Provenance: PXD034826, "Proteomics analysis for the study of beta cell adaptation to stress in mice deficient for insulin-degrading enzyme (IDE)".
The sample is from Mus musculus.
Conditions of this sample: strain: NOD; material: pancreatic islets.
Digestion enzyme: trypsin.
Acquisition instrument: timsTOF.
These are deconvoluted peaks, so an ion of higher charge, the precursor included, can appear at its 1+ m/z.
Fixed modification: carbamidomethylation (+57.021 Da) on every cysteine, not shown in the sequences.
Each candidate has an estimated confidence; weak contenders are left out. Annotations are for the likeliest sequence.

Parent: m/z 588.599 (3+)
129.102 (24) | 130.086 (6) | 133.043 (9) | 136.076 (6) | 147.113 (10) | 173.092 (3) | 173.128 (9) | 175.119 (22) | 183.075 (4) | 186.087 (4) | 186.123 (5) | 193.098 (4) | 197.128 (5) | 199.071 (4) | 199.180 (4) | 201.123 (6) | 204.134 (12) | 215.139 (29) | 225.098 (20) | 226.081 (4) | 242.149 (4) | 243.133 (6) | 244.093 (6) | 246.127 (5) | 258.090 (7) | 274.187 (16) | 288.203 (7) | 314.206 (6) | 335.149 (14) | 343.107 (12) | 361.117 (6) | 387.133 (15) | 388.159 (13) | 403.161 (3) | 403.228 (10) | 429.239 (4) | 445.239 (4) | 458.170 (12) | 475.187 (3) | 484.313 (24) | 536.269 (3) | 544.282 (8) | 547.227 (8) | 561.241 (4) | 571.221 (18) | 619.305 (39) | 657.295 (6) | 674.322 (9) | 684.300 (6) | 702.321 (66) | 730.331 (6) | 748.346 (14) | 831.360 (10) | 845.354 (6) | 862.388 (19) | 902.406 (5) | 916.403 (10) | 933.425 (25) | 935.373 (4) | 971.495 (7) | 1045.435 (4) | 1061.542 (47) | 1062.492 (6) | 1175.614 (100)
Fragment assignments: 175.119: y1 +R | 274.187: y2 +V | 403.228: y3 +E | 619.305: y5 +SE | 748.346: y6 +E | 862.388: y7 +N | 933.425: y8 +A | 225.098: b2 +SH | 388.159: b3 +Y | 475.187: b4 +S | 702.321: b6 +NI | 831.360: b7 +E | 902.406: b8 +A | 730.331: y6-H2O | 845.354: y7-NH3 | 916.403: y8-NH3 | 1045.435: y9-NH3 | 571.221: b5-H2O | 684.300: b6-H2O | 674.322: a6 | 136.076: imm(Y)
Leading candidate: SHYSNIEANESEEVR (high)
Mods: none | Theoretical neutral mass: 1762.7758 Da | Bonds covered: 11 of 14 | Protein's organism: Mus musculus | Precursor neutral mass: 1762.775 Da